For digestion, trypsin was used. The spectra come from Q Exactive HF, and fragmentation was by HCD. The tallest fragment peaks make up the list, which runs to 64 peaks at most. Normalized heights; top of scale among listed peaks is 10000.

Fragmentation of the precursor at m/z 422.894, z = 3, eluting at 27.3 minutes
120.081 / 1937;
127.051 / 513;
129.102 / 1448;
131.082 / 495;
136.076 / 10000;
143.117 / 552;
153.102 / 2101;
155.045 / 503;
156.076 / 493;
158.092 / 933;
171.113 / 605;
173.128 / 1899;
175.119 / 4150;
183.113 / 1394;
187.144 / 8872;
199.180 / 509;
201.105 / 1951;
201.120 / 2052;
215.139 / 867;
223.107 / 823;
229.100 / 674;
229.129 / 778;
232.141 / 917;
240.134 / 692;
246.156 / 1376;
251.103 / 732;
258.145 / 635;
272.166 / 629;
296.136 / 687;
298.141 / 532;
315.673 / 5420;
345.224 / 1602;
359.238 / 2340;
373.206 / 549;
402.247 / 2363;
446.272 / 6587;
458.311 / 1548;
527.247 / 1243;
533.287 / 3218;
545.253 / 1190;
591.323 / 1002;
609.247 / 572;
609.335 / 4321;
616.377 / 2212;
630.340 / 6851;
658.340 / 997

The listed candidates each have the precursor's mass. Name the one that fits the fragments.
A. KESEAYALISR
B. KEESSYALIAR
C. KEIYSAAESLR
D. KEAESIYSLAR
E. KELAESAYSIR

Option D. b and y ions matched in the spectrum: 3 for A, 4 for B, 2 for C, 8 for D and 4 for E.

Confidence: 99%
Annotated peaks: 136.076: immonium Y, 158.092: y1-17, 175.119: y1, 229.129: y2-17, 240.134: b2-18, 246.156: y2, 258.145: b2, 359.238: y3, 446.272: y4, 527.247: b5-18, 545.253: b5, 591.323: y5-18, 609.335: y5, 658.340: b6